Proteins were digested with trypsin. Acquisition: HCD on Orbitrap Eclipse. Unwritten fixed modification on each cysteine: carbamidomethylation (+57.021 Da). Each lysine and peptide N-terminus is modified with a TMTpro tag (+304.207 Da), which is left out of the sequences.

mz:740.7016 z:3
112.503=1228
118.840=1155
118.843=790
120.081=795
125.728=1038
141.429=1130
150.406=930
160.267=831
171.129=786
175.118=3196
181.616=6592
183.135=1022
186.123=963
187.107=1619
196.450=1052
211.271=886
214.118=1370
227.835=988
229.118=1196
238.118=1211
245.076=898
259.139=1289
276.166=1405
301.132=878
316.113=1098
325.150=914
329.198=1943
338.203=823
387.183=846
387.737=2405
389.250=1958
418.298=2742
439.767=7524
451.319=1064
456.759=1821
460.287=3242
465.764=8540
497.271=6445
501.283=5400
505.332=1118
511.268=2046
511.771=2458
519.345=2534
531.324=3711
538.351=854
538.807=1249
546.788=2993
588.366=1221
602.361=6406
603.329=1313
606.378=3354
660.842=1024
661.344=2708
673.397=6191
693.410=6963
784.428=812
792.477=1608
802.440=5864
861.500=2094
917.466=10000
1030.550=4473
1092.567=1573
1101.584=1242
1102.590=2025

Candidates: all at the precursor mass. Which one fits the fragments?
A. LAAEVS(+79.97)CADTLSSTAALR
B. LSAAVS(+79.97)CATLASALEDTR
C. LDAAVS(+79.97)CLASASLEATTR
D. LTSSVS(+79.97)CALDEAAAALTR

D = LTSSVS(+79.97)CALDEAAAALTR. Matched b and y fragment ions: 3 for A, 4 for B, 3 for C and 16 for D.

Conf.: high, 95%
Peak identities:
175.118 → y1
276.166 → y2
389.250 → y3
460.287 → y4
531.324 → y5
602.361 → y6
673.397 → y7
802.440 → y8
917.466 → y9
1030.550 → y10
1101.584 → y11
418.298 → b1
519.345 → b2
606.378 → b3
693.410 → b4
792.477 → b5
259.139 → y2-NH3
186.123 → y3-H2O++
784.428 → y8-H2O
588.366 → b3-H2O
861.500 → b6-H3PO4
1092.567 → b8-H3PO4
187.107 → internal SV
214.118 → internal AAA
229.118 → internal LD
245.076 → internal DE
316.113 → internal DEA